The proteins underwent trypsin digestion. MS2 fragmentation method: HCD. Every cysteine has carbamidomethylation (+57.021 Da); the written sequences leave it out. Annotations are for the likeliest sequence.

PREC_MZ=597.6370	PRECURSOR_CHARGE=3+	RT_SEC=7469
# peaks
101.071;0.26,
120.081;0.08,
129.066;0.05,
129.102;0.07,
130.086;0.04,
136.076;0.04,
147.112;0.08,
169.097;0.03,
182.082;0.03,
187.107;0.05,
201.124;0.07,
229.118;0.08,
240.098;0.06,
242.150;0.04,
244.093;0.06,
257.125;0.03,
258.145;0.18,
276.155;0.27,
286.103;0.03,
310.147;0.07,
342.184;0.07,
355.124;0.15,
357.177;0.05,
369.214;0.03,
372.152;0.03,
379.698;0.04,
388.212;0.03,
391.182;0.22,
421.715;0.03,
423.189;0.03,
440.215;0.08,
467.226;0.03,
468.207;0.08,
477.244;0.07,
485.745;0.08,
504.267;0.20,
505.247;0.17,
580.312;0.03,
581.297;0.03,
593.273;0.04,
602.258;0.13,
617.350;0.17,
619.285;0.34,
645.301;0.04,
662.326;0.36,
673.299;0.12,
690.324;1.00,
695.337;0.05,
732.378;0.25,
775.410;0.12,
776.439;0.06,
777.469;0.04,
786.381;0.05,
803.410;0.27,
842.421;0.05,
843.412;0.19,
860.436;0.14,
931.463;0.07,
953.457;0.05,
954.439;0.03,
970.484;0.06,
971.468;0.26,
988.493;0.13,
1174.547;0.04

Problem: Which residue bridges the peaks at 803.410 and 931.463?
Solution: The interval measures 128.053 and matches glutamine (Q), residue mass 128.059.

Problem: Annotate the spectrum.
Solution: y1 147.112, y2 276.155, y3 391.182, y4 504.267, y5 617.350, y6 732.378, y7 860.436, y8 988.493, b3 342.184, b4 505.247, b5 619.285, b6 690.324, b7 803.410, b8 931.463, b10 1174.547, y1-H2O 129.102, y1-NH3 130.086, y2-H2O 258.145, y7-H2O 842.421, y7-NH3 843.412, y7-H2O(2+) 421.715, y8-H2O 970.484, y8-NH3 971.468, y8-H2O(2+) 485.745, b5-NH3 602.258, b6-NH3 673.299, b7-NH3 786.381, a6 662.326, a7 775.410, DL-CO internal 201.124, DL internal 229.118, IQ internal 242.150, QD internal 244.093, QQ internal 257.125, QDL internal 357.177, QQD internal 372.152, PFYNA internal 593.273, immonium Q 101.071, immonium F 120.081, immonium Y 136.076

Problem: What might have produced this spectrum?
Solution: PPFYNAIQQDLLDEK
Chance of being right: 99%

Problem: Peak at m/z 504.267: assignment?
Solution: Ion y4 is the peak at m/z 504.267: the last 4 residues (LDEK), charge 1+.

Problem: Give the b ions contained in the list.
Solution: b3, b4, b5, b6, b7, b8 and b10.